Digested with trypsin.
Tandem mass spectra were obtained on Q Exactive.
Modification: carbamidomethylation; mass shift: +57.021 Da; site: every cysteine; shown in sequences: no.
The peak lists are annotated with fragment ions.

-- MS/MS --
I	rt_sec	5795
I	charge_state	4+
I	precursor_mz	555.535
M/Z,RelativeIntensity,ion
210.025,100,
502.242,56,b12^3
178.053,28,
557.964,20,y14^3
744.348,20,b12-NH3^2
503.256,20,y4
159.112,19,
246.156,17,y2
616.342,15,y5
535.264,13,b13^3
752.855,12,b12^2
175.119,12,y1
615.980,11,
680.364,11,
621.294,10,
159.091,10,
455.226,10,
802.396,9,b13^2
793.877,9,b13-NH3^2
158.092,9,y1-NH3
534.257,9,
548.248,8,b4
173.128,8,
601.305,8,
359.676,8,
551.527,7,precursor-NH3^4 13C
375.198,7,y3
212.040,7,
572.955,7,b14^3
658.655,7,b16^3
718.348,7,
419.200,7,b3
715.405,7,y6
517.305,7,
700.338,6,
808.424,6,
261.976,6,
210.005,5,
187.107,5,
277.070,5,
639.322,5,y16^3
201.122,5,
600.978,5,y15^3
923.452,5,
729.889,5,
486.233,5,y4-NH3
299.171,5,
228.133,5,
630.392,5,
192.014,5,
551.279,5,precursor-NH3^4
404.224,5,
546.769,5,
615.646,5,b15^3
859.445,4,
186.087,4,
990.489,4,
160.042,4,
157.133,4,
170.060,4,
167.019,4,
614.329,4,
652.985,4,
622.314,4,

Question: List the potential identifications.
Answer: FRDEARRLEESDVLQEAR [99%]

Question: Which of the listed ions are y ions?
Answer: y1, y2, y3, y4, y5, y6, y14, y15 and y16.

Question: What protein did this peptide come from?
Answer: Mitochondrial import inner membrane translocase subunit TIM44 (TIMM44, O43615, Homo sapiens), residues 84 to 101.

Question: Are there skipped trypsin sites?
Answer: Count: 3. Location: after R2, R6 and R7.